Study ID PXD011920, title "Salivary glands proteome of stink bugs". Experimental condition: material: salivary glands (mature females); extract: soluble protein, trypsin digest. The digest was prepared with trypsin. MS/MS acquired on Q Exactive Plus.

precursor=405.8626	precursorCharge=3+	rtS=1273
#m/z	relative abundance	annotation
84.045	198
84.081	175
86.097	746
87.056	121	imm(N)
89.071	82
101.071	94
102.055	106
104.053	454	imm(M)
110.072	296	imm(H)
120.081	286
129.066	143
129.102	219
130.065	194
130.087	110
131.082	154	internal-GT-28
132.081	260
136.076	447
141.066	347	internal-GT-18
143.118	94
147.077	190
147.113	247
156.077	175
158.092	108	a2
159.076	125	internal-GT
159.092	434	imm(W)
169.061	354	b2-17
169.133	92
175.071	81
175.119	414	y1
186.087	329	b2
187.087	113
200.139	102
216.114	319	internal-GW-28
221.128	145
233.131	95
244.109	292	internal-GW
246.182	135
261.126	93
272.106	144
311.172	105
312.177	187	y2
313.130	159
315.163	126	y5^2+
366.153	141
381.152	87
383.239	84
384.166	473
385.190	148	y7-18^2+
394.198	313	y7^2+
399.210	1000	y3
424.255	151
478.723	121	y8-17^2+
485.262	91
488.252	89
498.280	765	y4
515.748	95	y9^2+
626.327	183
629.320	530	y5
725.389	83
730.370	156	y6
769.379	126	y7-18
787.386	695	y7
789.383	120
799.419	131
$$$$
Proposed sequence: ANGWGTMVSHR
P(correct): 0.99
Elemental formula: C51H78N18O15S; Calculated monoisotopic mass: 1214.5615 Da; Mass error: +3.7 ppm; Explained intensity: 55%; Order not shown by the fragments: A1-N2, G3-W4